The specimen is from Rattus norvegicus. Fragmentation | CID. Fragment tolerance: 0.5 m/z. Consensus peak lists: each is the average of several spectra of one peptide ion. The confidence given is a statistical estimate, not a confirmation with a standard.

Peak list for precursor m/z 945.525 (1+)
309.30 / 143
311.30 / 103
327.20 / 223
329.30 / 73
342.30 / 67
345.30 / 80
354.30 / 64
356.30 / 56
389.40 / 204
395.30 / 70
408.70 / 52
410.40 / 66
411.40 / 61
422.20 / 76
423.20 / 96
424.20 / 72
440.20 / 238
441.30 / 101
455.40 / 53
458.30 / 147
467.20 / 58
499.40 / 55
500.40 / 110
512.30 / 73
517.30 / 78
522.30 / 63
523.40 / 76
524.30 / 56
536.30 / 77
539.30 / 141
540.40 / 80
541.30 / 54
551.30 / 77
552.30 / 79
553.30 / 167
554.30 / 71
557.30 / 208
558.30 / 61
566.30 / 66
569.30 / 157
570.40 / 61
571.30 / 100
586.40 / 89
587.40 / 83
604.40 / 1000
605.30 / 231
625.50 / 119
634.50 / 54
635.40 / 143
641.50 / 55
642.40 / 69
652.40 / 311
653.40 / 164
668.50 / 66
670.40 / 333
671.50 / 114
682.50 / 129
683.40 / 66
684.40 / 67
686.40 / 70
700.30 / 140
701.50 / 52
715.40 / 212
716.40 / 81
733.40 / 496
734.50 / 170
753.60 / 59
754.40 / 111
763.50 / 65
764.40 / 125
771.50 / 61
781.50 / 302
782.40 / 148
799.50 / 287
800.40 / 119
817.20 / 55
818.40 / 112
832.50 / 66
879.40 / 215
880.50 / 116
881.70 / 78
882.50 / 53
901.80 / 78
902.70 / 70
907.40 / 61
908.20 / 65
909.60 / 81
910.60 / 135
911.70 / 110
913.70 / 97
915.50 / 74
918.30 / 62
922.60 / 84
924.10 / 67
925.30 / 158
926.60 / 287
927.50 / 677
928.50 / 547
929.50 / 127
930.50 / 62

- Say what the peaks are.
  539.30,b5-H2O
557.30,b5
558.30,b5 13C
586.40,y5-H2O
604.40,y5
605.30,y5 13C
652.40,b6-H2O
653.40,b6-H2O 13C
670.40,b6
671.50,b6 13C
715.40,y6-H2O
716.40,y6-H2O 13C
733.40,y6
734.50,y6 13C
781.50,b7-H2O
782.40,b7-H2O 13C
799.50,b7
800.40,b7 13C
927.50,parent-H2O

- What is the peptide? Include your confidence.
  1) LVESQLEK [99%]

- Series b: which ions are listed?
  b5, b6 and b7.

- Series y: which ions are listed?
  y5 and y6.

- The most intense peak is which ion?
  m/z 604.40 is assigned as y5, that is, the last 5 residues (SQLEK), charge 1+.